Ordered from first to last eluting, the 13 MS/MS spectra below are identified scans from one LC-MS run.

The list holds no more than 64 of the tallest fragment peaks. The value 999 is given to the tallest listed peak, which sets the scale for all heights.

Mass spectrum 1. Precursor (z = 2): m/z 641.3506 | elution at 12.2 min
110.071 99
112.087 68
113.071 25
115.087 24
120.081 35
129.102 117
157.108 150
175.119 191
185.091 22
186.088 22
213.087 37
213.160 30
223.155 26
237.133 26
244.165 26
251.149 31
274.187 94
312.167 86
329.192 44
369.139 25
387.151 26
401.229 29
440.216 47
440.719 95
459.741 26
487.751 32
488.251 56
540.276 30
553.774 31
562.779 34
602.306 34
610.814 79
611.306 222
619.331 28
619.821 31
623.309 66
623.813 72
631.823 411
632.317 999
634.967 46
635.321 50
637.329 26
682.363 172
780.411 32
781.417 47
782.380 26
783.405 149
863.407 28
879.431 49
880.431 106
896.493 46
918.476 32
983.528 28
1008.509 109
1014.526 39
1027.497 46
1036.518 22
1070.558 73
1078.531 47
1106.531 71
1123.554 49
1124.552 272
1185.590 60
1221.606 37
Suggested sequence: HLETLREEVR
ID confidence: 0.90
Other possibilities: n/a
Precursor mass error: +2.3 ppm | Observed mass: 1280.687 Da | Order not fixed by the main ion series: H1-L2, E3-T4, L5-E8
Annotated peaks: 175.119 [y1], 274.187 [y2], 401.229 [y6 2+], 251.149 [b2], 1008.509 [b8], 157.108 [y1-H2O], 1014.526 [y8-NH3], 223.155 [a2], 110.071 [immonium H], 112.087 [immonium R-NH3]

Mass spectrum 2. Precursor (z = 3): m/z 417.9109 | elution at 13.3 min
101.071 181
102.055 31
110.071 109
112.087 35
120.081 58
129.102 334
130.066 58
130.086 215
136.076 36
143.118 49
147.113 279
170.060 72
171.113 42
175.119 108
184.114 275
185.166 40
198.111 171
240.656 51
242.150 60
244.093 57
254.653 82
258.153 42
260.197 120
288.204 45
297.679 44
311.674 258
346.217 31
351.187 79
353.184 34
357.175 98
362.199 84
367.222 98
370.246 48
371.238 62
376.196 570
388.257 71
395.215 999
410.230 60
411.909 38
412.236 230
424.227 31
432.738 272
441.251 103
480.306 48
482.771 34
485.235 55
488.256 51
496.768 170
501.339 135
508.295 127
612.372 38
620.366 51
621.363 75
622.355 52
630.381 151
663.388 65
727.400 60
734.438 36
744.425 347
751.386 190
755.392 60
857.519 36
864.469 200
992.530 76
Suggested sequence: RTHLNELQLK
ID confidence: 0.99
Other possibilities: n/a
Precursor mass error: +1.1 ppm | Observed mass: 1250.711 Da | Order not fixed by the main ion series: R1-T2
Annotated peaks: 147.113 [y1], 260.197 [y2], 388.257 [y3], 501.339 [y4], 630.381 [y5], 744.425 [y6], 258.153 [b2], 395.215 [b3], 198.111 [b3 2+], 508.295 [b4], 254.653 [b4 2+], 311.674 [b5 2+], 751.386 [b6], 376.196 [b6 2+], 864.469 [b7], 432.738 [b7 2+], 992.530 [b8], 496.768 [b8 2+], 129.102 [y1-H2O], 130.086 [y1-NH3], 370.246 [y3-H2O], 612.372 [y5-H2O], 727.400 [y6-NH3], 424.227 [b7-NH3 2+], 488.256 [b8-NH3 2+], 367.222 [a3], 480.306 [a4], 411.909 [precursor-H2O 3+], 412.236 [precursor-NH3 3+], 242.150 [internal-LQ], 244.093 [internal-NE], 357.175 [internal-LNE], 485.235 [internal-NELQ], 101.071 [immonium Q], 102.055 [immonium E], 110.071 [immonium H], 112.087 [immonium R-NH3]

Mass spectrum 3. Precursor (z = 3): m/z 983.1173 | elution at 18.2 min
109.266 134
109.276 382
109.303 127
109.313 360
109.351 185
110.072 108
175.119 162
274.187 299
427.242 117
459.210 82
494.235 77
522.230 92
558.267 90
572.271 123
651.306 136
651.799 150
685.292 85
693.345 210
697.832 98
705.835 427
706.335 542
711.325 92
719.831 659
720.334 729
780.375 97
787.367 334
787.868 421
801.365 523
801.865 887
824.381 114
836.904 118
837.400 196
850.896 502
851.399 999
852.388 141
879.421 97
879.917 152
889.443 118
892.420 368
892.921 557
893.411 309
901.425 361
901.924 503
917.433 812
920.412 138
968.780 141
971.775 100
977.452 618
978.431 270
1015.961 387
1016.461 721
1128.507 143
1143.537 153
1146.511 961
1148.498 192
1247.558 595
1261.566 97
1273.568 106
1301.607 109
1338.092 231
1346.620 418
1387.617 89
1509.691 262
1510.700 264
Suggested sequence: GVNRHESHPETGHYVTPEQMEEEVR
ID confidence: 0.99
Other possibilities: n/a
Precursor mass error: -0.5 ppm | Observed mass: 2946.330 Da | Order not fixed by the main ion series: G1-R4, H5-E6, P9-E10, P17-E18, Q19-E23
Annotated peaks: 175.119 [y1], 274.187 [y2], 920.412 [y7], 1146.511 [y9], 1247.558 [y10], 1346.620 [y11], 1509.691 [y12], 852.388 [y14 2+], 1015.961 [y17 2+], 427.242 [b4], 693.345 [b6], 780.375 [b7], 917.433 [b8], 1143.537 [b10], 572.271 [b10 2+], 1301.607 [b12], 651.306 [b12 2+], 719.831 [b13 2+], 801.365 [b14 2+], 850.896 [b15 2+], 901.425 [b16 2+], 1128.507 [y9-H2O], 1387.617 [y23-NH3 2+], 711.325 [b13-NH3 2+], 892.420 [b16-H2O 2+], 892.921 [b16-NH3 2+], 889.443 [a8], 977.452 [precursor-NH3 3+], 522.230 [internal-PETGH], 685.292 [internal-PETGHY], 110.072 [immonium H], 720.334 [b13 2+ iso1], 801.865 [b14 2+ iso1], 851.399 [b15 2+ iso1], 901.924 [b16 2+ iso1], 1016.461 [y17 2+ iso1], 1510.700 [y12 iso1]

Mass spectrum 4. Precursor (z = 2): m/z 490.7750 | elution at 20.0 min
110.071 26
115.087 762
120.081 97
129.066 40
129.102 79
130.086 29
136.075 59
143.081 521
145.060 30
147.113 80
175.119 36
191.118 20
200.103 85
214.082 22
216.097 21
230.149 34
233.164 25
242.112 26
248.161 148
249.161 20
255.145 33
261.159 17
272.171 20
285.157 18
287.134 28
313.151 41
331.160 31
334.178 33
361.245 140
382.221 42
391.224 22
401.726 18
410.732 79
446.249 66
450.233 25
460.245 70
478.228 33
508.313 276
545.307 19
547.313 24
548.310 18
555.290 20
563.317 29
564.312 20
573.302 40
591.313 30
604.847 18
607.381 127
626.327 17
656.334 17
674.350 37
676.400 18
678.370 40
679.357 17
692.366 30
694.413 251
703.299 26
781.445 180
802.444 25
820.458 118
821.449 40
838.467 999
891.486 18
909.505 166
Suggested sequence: AAGSSVFLTK
ID confidence: 0.99
Other possibilities: n/a
Precursor mass error: +1.6 ppm | Observed mass: 979.535 Da | Order not fixed by the main ion series: none
Annotated peaks: 147.113 [y1], 248.161 [y2], 361.245 [y3], 508.313 [y4], 607.381 [y5], 694.413 [y6], 781.445 [y7], 391.224 [y7 2+], 838.467 [y8], 909.505 [y9], 143.081 [b2], 200.103 [b3], 287.134 [b4], 129.102 [y1-H2O], 130.086 [y1-NH3], 230.149 [y2-H2O], 676.400 [y6-H2O], 382.221 [y7-H2O 2+], 820.458 [y8-H2O], 410.732 [y8-H2O 2+], 891.486 [y9-H2O], 446.249 [y9-H2O 2+], 115.087 [a2], 129.066 [internal-AG], 145.060 [internal-GS], 216.097 [internal-AGS], 233.164 [internal-FL-CO], 261.159 [internal-FL], 331.160 [internal-GSSV], 334.178 [internal-SVF], 120.081 [immonium F]

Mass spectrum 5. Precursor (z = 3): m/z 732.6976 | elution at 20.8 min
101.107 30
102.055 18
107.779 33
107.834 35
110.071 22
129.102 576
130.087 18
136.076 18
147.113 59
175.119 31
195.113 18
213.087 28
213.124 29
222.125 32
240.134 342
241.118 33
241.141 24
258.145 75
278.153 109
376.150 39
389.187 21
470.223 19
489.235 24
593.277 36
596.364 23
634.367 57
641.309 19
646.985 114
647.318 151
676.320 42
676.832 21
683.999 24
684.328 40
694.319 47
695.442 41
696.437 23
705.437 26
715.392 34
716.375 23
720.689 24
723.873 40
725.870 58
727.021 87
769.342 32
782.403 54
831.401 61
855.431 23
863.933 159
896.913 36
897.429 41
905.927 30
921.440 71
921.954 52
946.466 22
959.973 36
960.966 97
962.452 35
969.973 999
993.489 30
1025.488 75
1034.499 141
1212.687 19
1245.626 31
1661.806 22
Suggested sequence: KEPDYLVSRDNGKTWEMK
ID confidence: 0.99
Other possibilities: n/a
Precursor mass error: +1.3 ppm | Observed mass: 2195.071 Da | Order not fixed by the main ion series: S8-D10, N11-K13, W15-E16
Annotated peaks: 147.113 [y1], 278.153 [y2], 593.277 [y4], 694.319 [y5], 993.489 [y8], 676.320 [y11 2+], 725.870 [y12 2+], 782.403 [y13 2+], 863.933 [y14 2+], 921.440 [y15 2+], 969.973 [y16 2+], 646.985 [y16 3+], 1034.499 [y17 2+], 258.145 [b2], 470.223 [b4], 959.973 [b16 2+], 1025.488 [b17 2+], 129.102 [y1-H2O], 130.087 [y1-NH3], 389.187 [y3-H2O], 855.431 [y14-NH3 2+], 960.966 [y16-H2O 2+], 240.134 [b2-H2O], 241.118 [b2-NH3], 101.107 [a1], 727.021 [precursor-NH3 3+], 213.087 [internal-PD], 376.150 [internal-PDY], 489.235 [internal-PDYL], 102.055 [immonium E], 136.076 [immonium Y], 647.318 [y16 3+ iso1]

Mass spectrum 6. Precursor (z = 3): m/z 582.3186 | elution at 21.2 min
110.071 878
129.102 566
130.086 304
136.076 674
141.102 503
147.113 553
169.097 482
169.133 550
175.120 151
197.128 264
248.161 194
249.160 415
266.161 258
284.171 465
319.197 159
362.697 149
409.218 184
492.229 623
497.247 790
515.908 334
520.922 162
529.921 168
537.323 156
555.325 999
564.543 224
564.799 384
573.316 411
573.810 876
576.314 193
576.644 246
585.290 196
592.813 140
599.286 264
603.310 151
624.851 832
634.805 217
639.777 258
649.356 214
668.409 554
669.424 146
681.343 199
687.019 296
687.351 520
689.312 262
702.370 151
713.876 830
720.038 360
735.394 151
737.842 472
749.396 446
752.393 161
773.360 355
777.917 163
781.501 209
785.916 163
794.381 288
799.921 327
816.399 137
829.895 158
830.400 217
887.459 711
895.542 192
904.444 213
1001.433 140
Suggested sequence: RPQDARPYSILEATK
ID confidence: 0.99
Other possibilities: n/a
Precursor mass error: +4.1 ppm | Observed mass: 1743.934 Da | Order not fixed by the main ion series: R1-D4, A5-R6, P7-I10
Annotated peaks: 147.113 [y1], 248.161 [y2], 319.197 [y3], 624.851 [y11 2+], 497.247 [b4], 362.697 [b6 2+], 592.813 [b10 2+], 649.356 [b11 2+], 713.876 [b12 2+], 749.396 [b13 2+], 799.921 [b14 2+], 129.102 [y1-H2O], 130.086 [y1-NH3], 785.916 [y14-H2O 2+], 576.314 [precursor-H2O 3+], 576.644 [precursor-NH3 3+], 136.076 [immonium Y]

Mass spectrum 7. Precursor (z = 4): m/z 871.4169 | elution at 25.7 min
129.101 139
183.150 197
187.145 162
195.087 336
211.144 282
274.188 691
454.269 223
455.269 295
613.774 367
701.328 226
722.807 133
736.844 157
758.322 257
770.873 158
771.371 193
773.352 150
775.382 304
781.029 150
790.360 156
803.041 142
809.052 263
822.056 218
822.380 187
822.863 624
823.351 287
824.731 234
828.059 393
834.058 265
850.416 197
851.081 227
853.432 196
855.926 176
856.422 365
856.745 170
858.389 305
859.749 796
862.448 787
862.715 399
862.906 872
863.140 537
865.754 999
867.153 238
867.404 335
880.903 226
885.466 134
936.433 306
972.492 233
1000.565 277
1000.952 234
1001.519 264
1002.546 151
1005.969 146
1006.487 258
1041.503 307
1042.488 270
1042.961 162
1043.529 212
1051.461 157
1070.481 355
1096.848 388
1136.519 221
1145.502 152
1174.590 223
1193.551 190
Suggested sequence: GHGEGGAKLQEEAHANWGIPAGERYYVSEDVR
ID confidence: 0.90
Other possibilities: n/a
Precursor mass error: -0.4 ppm | Observed mass: 3481.638 Da | Order not fixed by the main ion series: G1-H2, G3-E12, A13-H14, N16-W17, G18-I19, P20-Y25, Y26-D30, V31-R32
Annotated peaks: 274.188 [y2], 867.404 [y7], 770.873 [y13 2+], 855.926 [y15 2+], 1005.969 [y17 2+], 1041.503 [y18 2+], 1096.848 [y30 3+], 195.087 [b2], 1193.551 [b12], 701.328 [b14 2+], 736.844 [b15 2+], 1070.481 [b30 3+], 867.153 [precursor-NH3 4+], 771.371 [y13 2+ iso1]

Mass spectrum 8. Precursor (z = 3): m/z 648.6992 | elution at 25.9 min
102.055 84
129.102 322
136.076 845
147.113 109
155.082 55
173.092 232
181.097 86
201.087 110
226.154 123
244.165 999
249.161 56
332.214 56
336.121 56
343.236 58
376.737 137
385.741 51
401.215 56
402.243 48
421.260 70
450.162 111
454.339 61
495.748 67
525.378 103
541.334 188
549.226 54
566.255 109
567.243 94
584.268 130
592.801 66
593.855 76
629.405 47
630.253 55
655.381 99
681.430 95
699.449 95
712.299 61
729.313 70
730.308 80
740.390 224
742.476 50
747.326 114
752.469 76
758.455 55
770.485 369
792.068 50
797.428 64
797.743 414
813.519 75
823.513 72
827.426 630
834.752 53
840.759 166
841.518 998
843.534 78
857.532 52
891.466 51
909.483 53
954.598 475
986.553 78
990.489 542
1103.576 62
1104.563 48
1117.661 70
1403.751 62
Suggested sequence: KIVLASSAAIYGDNPTVPK
ID confidence: 0.99
Other possibilities: n/a
Precursor mass error: +1.5 ppm | Observed mass: 1943.076 Da | Order not fixed by the main ion series: K1-L4, S6-A8, G12-D13, P15-T16
Annotated peaks: 147.113 [y1], 244.165 [y2], 343.236 [y3], 541.334 [y5], 655.381 [y6], 827.426 [y8], 990.489 [y9], 495.748 [y9 2+], 1103.576 [y10], 454.339 [b4], 525.378 [b5], 770.485 [b8], 385.741 [b8 2+], 841.518 [b9], 421.260 [b9 2+], 954.598 [b10], 1117.661 [b11], 1403.751 [b14], 129.102 [y1-H2O], 226.154 [y2-H2O], 681.430 [b7-H2O], 752.469 [b8-H2O], 376.737 [b8-H2O 2+], 813.519 [a9], 336.121 [internal-YGD], 450.162 [internal-YGDN], 136.076 [immonium Y]

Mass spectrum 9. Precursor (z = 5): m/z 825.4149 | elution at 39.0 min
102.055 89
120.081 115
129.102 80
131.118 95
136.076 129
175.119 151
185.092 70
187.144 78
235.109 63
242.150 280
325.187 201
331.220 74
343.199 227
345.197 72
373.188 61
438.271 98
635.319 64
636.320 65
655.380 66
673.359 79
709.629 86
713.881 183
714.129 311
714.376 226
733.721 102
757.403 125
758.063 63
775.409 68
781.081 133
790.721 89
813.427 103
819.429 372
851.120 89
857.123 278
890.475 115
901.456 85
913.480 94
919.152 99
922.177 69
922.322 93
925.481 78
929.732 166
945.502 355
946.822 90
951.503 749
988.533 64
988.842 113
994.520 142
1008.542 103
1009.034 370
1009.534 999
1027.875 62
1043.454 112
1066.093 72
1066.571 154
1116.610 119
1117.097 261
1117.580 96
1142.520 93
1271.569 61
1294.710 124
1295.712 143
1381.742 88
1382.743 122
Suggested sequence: YATMLDSFNVEPSVLDAAYAAQRGGADSITLHVRGDRR
ID confidence: 0.90
Other possibilities: n/a
Precursor mass error: +1.0 ppm | Observed mass: 4122.038 Da | Order not fixed by the main ion series: Y1-A2, T3-N9, S13-V14, Y19-D27, S28-D36
Annotated peaks: 175.119 [y1], 331.220 [y2], 655.380 [y11 2+], 733.721 [y20 3+], 757.403 [y21 3+], 781.081 [y22 3+], 819.429 [y23 3+], 857.123 [y24 3+], 919.152 [y26 3+], 951.503 [y27 3+], 994.520 [y28 3+], 235.109 [b2], 1043.454 [b9], 1142.520 [b10], 1271.569 [b11], 1009.534 [y19-H2O 2+], 102.055 [immonium E], 120.081 [immonium F], 136.076 [immonium Y]

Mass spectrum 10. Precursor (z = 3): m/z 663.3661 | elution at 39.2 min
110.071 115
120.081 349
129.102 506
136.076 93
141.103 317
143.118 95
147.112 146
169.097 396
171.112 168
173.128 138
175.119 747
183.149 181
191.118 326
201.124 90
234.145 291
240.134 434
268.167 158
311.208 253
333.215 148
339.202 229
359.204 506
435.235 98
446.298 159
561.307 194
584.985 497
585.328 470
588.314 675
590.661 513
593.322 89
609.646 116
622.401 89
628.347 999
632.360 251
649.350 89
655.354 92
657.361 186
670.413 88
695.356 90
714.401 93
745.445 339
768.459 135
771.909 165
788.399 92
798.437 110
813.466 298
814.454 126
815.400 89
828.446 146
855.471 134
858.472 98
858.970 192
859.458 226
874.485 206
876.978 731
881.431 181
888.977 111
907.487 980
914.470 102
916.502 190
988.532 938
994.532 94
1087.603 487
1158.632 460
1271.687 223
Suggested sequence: AFPILRDLMVDRSALDR
ID confidence: 0.90
Other possibilities: n/a
Precursor mass error: +4.6 ppm | Observed mass: 1987.076 Da | Order not fixed by the main ion series: A1-F2, P3-D7, L8-D11, S13-D16
Annotated peaks: 175.119 [y1], 561.307 [y5], 359.204 [y6 2+], 588.314 [y10 2+], 590.661 [y15 3+], 813.466 [b7], 1271.687 [b11], 714.401 [b12 2+], 907.487 [b16 2+], 815.400 [y7-NH3], 914.470 [y8-NH3], 771.909 [y13-NH3 2+], 828.446 [y14-NH3 2+], 876.978 [y15-NH3 2+], 191.118 [a2], 657.361 [precursor-H2O 3+], 120.081 [immonium F]

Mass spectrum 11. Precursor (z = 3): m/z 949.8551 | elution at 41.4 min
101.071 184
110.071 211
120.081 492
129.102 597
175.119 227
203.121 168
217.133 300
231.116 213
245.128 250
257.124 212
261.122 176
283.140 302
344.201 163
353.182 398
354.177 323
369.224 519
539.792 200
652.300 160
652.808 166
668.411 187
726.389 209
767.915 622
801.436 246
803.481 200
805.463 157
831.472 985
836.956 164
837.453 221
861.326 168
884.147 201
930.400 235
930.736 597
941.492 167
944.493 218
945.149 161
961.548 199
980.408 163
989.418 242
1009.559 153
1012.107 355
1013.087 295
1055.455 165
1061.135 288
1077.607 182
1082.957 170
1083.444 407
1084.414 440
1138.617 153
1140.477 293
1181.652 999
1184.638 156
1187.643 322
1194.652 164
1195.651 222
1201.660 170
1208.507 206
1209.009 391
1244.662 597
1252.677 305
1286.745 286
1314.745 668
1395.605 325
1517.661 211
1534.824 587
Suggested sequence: MVLMAGLHKAPLNQVGPEGVADFLAIR
ID confidence: 0.90
Other possibilities: n/a
Precursor mass error: +4.8 ppm | Observed mass: 2846.543 Da | Order not fixed by the main ion series: M1-V2, M4-V15, P17-E18, G19-V20, A21-I26
Annotated peaks: 175.119 [y1], 805.463 [y7], 961.548 [y9], 1187.643 [y11], 1244.662 [y12], 1252.677 [y24 2+], 231.116 [b2], 344.201 [b3], 203.121 [a2], 101.071 [immonium Q], 110.071 [immonium H], 120.081 [immonium F]
Looks chimeric with: LRDVFSIPSVSLPGQAPDTTVSVLPPR (3+), giving 369.224 [y3], 668.411 [y6], 831.472 [b7], 1181.652 [y11], 1201.660 [b11], 1314.745 [b12], 1534.824 [y15]

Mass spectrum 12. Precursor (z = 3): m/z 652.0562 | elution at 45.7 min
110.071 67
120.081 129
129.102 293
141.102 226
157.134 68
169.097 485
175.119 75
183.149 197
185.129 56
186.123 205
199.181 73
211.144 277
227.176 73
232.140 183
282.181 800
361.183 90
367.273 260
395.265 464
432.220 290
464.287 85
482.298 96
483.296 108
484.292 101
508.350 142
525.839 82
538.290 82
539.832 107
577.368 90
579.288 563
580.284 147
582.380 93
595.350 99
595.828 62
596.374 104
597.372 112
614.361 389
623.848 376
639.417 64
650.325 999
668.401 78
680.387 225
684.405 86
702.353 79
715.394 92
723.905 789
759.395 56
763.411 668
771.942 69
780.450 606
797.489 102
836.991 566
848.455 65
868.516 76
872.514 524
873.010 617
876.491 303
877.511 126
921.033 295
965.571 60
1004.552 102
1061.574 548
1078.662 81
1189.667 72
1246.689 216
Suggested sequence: IPALLSIGKGQLLAFAEGR
ID confidence: 0.99
Other possibilities: n/a
Precursor mass error: +2.9 ppm | Observed mass: 1953.147 Da | Order not fixed by the main ion series: none
Annotated peaks: 175.119 [y1], 232.140 [y2], 361.183 [y3], 432.220 [y4], 579.288 [y5], 650.325 [y6], 763.411 [y7], 876.491 [y8], 1004.552 [y9], 1061.574 [y10], 1189.667 [y11], 1246.689 [y12], 623.848 [y12 2+], 680.387 [y13 2+], 723.905 [y14 2+], 780.450 [y15 2+], 836.991 [y16 2+], 872.514 [y17 2+], 921.033 [y18 2+], 614.361 [y18 3+], 211.144 [b2], 282.181 [b3], 395.265 [b4], 508.350 [b5], 1078.662 [b11], 539.832 [b11 2+], 596.374 [b12 2+], 797.489 [b16 2+], 715.394 [y14-NH3 2+], 771.942 [y15-NH3 2+], 577.368 [b6-H2O], 183.149 [a2], 141.102 [internal-PA-CO], 157.134 [internal-AL-CO], 169.097 [internal-PA], 185.129 [internal-AL], 186.123 [internal-GK], 199.181 [internal-LL-CO], 227.176 [internal-LL], 482.298 [internal-PALLS], 120.081 [immonium F], 873.010 [y17 2+ iso1]

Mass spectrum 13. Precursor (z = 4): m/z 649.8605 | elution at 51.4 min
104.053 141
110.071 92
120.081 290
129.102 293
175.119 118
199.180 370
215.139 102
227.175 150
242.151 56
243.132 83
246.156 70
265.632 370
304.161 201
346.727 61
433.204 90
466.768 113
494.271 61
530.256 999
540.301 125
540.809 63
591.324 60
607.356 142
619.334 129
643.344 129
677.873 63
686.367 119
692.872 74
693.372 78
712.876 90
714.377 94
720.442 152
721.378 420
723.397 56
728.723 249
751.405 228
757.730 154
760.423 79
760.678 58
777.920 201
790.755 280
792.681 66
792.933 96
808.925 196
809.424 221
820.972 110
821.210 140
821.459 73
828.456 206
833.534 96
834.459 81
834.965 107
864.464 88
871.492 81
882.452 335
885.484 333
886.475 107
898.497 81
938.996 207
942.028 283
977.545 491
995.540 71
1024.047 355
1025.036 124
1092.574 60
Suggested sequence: IIVSHGILFDFLREELALPEER
ID confidence: 0.99
Other possibilities: n/a
Precursor mass error: +2.6 ppm | Observed mass: 2595.413 Da | Order not fixed by the main ion series: L12-E14
Annotated peaks: 175.119 [y1], 304.161 [y2], 433.204 [y3], 530.256 [y4], 265.632 [y4 2+], 643.344 [y5], 714.377 [y6], 677.873 [y11 2+], 751.405 [y12 2+], 808.925 [y13 2+], 882.452 [y14 2+], 938.996 [y15 2+], 995.540 [y16 2+], 1024.047 [y17 2+], 1092.574 [y18 2+], 728.723 [y18 3+], 757.730 [y19 3+], 790.755 [y20 3+], 828.456 [y21 3+], 227.175 [b2], 607.356 [b6], 720.442 [b7], 833.534 [b8], 820.972 [b14 2+], 885.484 [b15 2+], 942.028 [b16 2+], 977.545 [b17 2+], 199.180 [a2], 215.139 [internal-EL-CO], 243.132 [internal-EL], 110.071 [immonium H], 120.081 [immonium F], 809.424 [y13 2+ iso1]

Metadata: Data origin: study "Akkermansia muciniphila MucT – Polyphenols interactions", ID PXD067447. The sample under study is from Akkermansia muciniphila ATCC BAA-835. Sample conditions: strain: MucT (ATCC BAA-835); material: cells; medium: basal medium; treatment: vehicle control; time: 12 h. The protease here was trypsin. Spectra from Orbitrap Exploris 480, fragmentation method HCD.